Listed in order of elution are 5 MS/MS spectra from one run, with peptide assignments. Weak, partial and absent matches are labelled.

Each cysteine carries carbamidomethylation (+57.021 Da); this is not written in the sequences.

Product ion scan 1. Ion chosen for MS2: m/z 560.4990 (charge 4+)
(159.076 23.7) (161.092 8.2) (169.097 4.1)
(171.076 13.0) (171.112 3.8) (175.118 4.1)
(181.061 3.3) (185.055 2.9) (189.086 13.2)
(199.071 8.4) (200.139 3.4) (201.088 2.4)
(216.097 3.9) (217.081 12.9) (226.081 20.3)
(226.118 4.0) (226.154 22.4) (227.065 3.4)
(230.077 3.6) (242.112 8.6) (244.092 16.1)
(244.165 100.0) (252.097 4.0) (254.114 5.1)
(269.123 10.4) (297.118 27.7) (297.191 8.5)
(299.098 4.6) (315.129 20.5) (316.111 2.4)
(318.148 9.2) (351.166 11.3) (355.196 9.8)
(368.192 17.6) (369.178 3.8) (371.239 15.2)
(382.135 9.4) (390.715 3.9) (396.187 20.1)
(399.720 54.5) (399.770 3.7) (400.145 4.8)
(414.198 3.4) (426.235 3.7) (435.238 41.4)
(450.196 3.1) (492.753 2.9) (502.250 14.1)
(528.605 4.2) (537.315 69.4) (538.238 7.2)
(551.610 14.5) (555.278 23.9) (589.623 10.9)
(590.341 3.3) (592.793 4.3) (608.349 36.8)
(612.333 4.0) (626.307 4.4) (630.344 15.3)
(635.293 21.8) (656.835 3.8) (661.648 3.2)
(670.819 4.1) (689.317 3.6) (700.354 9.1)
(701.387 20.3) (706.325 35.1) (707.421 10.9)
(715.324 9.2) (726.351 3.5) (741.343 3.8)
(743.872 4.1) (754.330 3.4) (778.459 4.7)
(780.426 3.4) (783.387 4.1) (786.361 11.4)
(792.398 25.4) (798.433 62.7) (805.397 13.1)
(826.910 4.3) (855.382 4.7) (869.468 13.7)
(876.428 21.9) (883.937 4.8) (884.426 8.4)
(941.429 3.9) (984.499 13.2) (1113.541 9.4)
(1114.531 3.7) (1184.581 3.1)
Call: ASTDNS(ph)PSSKAEDAPAKEEPK, probability 98%
Modifications: phosphorylation on S6
Formula: C88H144N25O41P
Matched intensity: 52%
Matched peaks:
* 244.165 = y2 +PK
* 502.250 = y4 +EE
* 630.344 = y5 +K
* 701.387 = y6 +A
* 798.433 = y7 +P
* 399.720 = y7++
* 869.468 = y8 +A
* 435.238 = y8++
* 984.499 = y9 +D
* 492.753 = y9++
* 1113.541 = y10 +E
* 1184.581 = y11 +A
* 592.793 = y11++
* 656.835 = y12++ +K
* 700.354 = y13++ +S
* 743.872 = y14++ +S
* 792.398 = y15++ +P
* 528.605 = y15+++
* 159.076 = b2 +AS
* 226.154 = y2-H2O
* 355.196 = y3-H2O
* 612.333 = y5-H2O
* 780.426 = y7-H2O
* 390.715 = y7-H2O++
* 426.235 = y8-H2O++
* 783.387 = y15-H2O++
* 826.910 = y16-H3PO4++
* 883.937 = y17-H3PO4++
* 242.112 = b3-H2O
* 161.092 = int(ST-CO)
* 169.097 = int(AP)
* 171.076 = int(ST-H2O)
* 189.086 = int(ST)
* 199.071 = int(TD-H2O)
* 200.139 = int(KA)
* 201.088 = int(AE)
* 217.081 = int(TD)
* 230.077 = int(DN)
* 297.191 = int(PAK)
* 316.111 = int(AED)
* 555.278 = int(PAKEE)

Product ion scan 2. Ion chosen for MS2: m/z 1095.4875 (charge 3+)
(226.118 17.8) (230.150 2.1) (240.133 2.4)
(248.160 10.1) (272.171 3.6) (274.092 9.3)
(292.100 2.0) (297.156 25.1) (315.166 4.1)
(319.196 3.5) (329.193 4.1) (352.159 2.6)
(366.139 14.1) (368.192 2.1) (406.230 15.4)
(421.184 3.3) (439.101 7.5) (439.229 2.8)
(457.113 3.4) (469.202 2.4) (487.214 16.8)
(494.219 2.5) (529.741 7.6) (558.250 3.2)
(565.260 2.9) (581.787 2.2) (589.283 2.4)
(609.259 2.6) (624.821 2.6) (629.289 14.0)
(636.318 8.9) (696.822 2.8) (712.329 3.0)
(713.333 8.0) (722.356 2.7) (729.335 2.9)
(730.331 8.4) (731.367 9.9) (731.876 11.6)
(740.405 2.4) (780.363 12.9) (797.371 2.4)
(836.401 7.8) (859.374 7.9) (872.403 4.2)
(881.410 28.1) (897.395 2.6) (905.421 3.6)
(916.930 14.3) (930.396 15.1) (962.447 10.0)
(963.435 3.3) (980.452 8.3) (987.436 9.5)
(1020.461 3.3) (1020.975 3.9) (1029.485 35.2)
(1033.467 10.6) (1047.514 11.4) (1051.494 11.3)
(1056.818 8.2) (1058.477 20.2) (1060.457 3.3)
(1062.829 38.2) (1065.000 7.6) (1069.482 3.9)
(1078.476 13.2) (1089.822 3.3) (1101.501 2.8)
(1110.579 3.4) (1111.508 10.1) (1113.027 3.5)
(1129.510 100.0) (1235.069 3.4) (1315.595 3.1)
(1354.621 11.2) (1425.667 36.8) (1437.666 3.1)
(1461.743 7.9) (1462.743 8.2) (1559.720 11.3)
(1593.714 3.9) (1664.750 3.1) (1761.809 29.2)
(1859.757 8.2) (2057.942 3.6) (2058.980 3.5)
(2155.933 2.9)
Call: KGEGDAATEQAAPQAPASS(ph)EEKAGSAETESATK, probability 50% or KGEGDAATEQAAPQAPAS(ph)SEEKAGSAETESATK, probability 45%
Matched peaks for the leading candidate:
* 248.160 = y2 +TK
* 319.196 = y3 +A
* 406.230 = y4 +S
* 636.318 = y6 +TE
* 836.401 = y8 +AE
* 980.452 = y10 +GS
* 1051.494 = y11 +A
* 1437.666 = y14 +EEK
* 930.396 = y18++
* 2155.933 = y21 +PQA
* 1078.476 = y21++
* 315.166 = b3 +KGE
* 487.214 = b5 +GD
* 558.250 = b6 +A
* 629.289 = b7 +A
* 730.331 = b8 +T
* 859.374 = b9 +E
* 987.436 = b10 +Q
* 494.219 = b10++
* 1058.477 = b11 +A
* 529.741 = b11++
* 1129.510 = b12 +A
* 565.260 = b12++
* 1354.621 = b14 +PQ
* 1425.667 = b15 +A
* 713.333 = b15++
* 797.371 = b17++ +PA
* 230.150 = y2-H2O
* 905.421 = y9-H2O
* 962.447 = y10-H2O
* 963.435 = y10-NH3
* 1033.467 = y11-H2O
* 581.787 = y12-NH3++
* 1593.714 = y16-H3PO4
* 1664.750 = y17-H3PO4
* 1761.809 = y18-H3PO4
* 881.410 = y18-H3PO4++
* 916.930 = y19-H3PO4++
* 2057.942 = y21-H3PO4
* 1029.485 = y21-H3PO4++
* 1065.000 = y22-H3PO4++
* 297.156 = b3-H2O
* 469.202 = b5-H2O
* 712.329 = b8-H2O
* 421.184 = b9-H2O++
* 1111.508 = b12-H2O
* 1062.829 = p-H3PO4+++
* 1089.822 = p-NH3+++
* 226.118 = int(PQ)
* 240.133 = int(AAP)
* 368.192 = int(QAAP)

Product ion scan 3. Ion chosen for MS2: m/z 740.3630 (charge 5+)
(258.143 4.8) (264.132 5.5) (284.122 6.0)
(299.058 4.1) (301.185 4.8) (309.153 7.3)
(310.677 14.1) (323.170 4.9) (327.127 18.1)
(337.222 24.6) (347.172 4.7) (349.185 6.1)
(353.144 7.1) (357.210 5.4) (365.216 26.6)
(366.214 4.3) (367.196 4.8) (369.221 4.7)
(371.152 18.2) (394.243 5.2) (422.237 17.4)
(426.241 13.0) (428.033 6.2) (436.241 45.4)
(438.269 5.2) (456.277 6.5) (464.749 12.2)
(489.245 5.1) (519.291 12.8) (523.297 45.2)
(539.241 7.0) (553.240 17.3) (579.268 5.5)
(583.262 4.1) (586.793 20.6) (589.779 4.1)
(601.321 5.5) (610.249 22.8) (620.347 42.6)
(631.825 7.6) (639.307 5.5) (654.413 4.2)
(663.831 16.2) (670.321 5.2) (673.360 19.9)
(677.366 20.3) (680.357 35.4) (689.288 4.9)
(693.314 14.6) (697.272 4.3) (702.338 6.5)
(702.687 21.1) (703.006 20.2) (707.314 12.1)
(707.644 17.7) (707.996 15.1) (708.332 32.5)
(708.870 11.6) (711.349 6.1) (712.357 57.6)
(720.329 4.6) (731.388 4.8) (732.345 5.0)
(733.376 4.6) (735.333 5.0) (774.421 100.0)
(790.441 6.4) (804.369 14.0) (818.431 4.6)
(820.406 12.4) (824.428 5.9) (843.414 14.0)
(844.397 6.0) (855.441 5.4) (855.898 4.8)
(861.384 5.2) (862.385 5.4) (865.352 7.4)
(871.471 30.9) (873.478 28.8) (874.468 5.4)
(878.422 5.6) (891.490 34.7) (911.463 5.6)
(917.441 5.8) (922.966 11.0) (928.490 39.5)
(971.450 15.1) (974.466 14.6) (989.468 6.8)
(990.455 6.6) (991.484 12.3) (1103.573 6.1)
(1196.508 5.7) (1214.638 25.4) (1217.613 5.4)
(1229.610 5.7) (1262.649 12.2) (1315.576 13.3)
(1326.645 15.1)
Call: EKVVS(ph)PPATPDNPADSPAPGPLGPPGPM(ox)GPPGPPGPPR, probability 95%
Modifications: phosphorylation on S5 and oxidation on M28
Formula: C161H250N43O53PS
Matched intensity: 61%
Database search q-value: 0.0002
Matched peaks:
* 369.221 = y3 +PPR
* 426.241 = y4 +G
* 523.297 = y5 +P
* 620.347 = y6 +P
* 310.677 = y6++
* 677.366 = y7 +G
* 774.421 = y8 +P
* 871.471 = y9 +P
* 436.241 = y9++
* 928.490 = y10 +G
* 464.749 = y10++
* 586.793 = y12++ +PM(ox)
* 1229.610 = y13 +G
* 1326.645 = y14 +P
* 663.831 = y14++
* 712.357 = y15++ +P
* 922.966 = y20++
* 258.143 = b2 +EK
* 357.210 = b3 +V
* 456.277 = b4 +V
* 720.329 = b6 +S(ph)P
* 989.468 = b9 +PAT
* 1315.576 = b12 +PDN
* 911.463 = y10-NH3
* 1262.649 = y14-CH4SO
* 680.357 = y15-CH4SO++
* 732.345 = y16-NH3++
* 438.269 = b4-H2O
* 790.441 = b8-H3PO4
* 891.490 = b9-H3PO4
* 971.450 = b9-H2O
* 1103.573 = b11-H3PO4
* 1217.613 = b12-H3PO4
* 878.422 = b18-H3PO4++
* 284.122 = int(PAD)
* 309.153 = int(GPPG)
* 323.170 = int(PAPG)
* 327.127 = int(PDN)
* 349.185 = int(PPGP)
* 365.216 = int(PGPL)
* 367.196 = int(PPAT)
* 371.152 = int(PADS)
* 422.237 = int(PGPLG)
* 519.291 = int(PGPLGP)
* 539.241 = int(PADSPA)
* 553.240 = int(PPGPM(ox)G)
* 579.268 = int(PPATPD)

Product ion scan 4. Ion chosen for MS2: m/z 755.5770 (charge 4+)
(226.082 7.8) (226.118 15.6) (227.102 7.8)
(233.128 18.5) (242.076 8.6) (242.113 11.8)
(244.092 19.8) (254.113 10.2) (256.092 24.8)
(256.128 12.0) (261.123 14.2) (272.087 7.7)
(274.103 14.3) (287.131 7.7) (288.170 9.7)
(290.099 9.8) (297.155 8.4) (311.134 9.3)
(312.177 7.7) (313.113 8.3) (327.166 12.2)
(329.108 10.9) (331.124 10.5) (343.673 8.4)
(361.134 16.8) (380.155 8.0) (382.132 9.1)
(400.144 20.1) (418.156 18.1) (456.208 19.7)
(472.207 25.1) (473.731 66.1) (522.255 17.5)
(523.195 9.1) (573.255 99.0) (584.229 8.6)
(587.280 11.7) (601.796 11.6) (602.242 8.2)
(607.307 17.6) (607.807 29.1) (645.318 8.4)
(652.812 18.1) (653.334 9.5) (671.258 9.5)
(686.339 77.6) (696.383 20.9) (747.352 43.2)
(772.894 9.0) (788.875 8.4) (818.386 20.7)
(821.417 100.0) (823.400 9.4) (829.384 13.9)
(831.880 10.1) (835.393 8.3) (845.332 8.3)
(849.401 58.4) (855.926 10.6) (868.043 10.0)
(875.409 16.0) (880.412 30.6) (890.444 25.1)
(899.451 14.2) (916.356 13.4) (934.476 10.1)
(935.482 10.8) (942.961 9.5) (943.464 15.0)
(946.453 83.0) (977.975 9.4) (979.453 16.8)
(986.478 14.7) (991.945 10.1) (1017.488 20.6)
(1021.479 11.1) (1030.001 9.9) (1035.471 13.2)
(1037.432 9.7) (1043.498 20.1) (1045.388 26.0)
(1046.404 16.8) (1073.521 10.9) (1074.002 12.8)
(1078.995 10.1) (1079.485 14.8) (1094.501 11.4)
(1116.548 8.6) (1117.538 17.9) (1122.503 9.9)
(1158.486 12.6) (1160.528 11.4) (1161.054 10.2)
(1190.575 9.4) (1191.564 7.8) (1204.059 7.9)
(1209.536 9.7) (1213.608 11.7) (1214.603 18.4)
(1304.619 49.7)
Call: ASDSGPSSSSSSSSS(ph)PPRTPFPYITCHR, probability 95%
Modifications: phosphorylation on S15
Formula: C122H188N37O49PS
Matched intensity: 51%
Matched peaks:
* 312.177 = y2 +HR
* 472.207 = y3 +C
* 573.255 = y4 +T
* 287.131 = y4++
* 686.339 = y5 +I
* 343.673 = y5++
* 849.401 = y6 +Y
* 946.453 = y7 +P
* 473.731 = y7++
* 1190.575 = y9 +PF
* 772.894 = y12++ +PRT
* 821.417 = y13++ +P
* 991.945 = y16++ +SSS(ph)
* 1035.471 = y17++ +S
* 1122.503 = y19++ +SS
* 1209.536 = y21++ +SS
* 868.043 = y23+++ +PS
* 274.103 = b3 +ASD
* 361.134 = b4 +S
* 418.156 = b5 +G
* 602.242 = b7 +PS
* 587.280 = y9-NH3++
* 855.926 = y14-H3PO4++
* 899.451 = y15-H3PO4++
* 942.961 = y16-H3PO4++
* 986.478 = y17-H3PO4++
* 1030.001 = y18-H3PO4++
* 1204.059 = y22-H3PO4++
* 256.092 = b3-H2O
* 400.144 = b5-H2O
* 584.229 = b7-H2O
* 671.258 = b8-H2O
* 845.332 = b10-H2O
* 233.128 = int(PY-CO)
* 242.113 = int(SGP)
* 261.123 = int(PY)
* 272.087 = int(SDS-H2O)
* 290.099 = int(SDS)
* 696.383 = int(PPRTPF)
* 943.464 = y16-H3PO4++ isotope

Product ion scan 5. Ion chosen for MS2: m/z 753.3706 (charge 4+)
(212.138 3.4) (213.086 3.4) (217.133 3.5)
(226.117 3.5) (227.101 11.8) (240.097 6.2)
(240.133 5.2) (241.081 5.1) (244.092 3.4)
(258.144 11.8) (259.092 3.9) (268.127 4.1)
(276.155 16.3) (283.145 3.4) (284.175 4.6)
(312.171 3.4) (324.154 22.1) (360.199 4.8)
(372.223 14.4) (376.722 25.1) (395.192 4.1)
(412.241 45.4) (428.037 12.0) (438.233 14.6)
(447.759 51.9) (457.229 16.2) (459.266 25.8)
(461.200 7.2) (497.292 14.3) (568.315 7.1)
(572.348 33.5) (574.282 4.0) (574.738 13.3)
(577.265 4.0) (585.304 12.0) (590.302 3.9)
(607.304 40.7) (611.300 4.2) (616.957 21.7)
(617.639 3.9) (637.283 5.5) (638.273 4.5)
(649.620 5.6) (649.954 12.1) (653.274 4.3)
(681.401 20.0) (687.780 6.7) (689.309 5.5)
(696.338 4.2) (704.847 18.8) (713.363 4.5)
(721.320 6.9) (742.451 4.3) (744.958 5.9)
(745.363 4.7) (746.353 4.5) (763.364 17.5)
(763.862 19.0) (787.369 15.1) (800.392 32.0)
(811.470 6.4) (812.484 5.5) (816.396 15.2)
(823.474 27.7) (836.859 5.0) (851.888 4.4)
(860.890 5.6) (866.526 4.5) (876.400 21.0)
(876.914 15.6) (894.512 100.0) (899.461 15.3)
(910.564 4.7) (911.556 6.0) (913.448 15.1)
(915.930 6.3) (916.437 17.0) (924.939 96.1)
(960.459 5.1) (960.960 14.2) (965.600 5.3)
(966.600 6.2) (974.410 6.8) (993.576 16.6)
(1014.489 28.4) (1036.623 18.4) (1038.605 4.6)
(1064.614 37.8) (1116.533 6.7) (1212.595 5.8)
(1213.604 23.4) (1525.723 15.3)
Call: VRPGSALAAAVAPPEPSEPVRDVS(ph)WDEK, probability 90% or VRPGSALAAAVAPPEPS(ph)EPVRDVSWDEK, probability 10%
Modifications: phosphorylation on S24
Formula: C129H205N36O45P
Matched intensity: 48%
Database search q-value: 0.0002
Protein: G protein-regulated inducer of neurite outgrowth 1 (GPRIN1, H9FPJ5)
Protein positions: 896-923
Matched peaks for the leading candidate:
* 276.155 = y2 +EK
* 577.265 = y4 +WD
* 649.620 = y16+++
* 568.315 = b6
* 681.401 = b7 +L
* 376.722 = b8++ +A
* 823.474 = b9 +A
* 412.241 = b9++
* 894.512 = b10 +A
* 447.759 = b10++
* 993.576 = b11 +V
* 1064.614 = b12 +A
* 258.144 = y2-H2O
* 1212.595 = y10-H3PO4
* 1525.723 = y13-H3PO4
* 763.364 = y13-H3PO4++
* 924.939 = y16-H3PO4++
* 960.459 = y17-H3PO4++
* 1116.533 = y21-H3PO4++
* 1036.623 = a12
* 227.101 = int(PE)
* 324.154 = int(PPE)
* 395.192 = int(APPE)
* 637.283 = int(PPEPSE)
* 649.954 = y16+++ isotope
* 763.862 = y13-H3PO4++ isotope

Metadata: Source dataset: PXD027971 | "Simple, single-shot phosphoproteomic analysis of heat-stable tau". Organisms in this study: Macaca mulatta and Rattus norvegicus. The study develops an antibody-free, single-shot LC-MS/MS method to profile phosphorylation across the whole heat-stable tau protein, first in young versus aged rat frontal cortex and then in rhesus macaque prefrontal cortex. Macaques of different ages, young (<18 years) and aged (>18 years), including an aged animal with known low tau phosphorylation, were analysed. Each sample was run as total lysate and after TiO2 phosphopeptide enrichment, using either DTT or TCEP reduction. Conditions of this sample: material: dorsolateral prefrontal cortex; time: 15.5 years of age; age group: young; extract: heat-stable fraction, TiO2 phosphopeptide enrichment. Peptides were produced with trypsin as the protease. Acquisition was done on Q Exactive.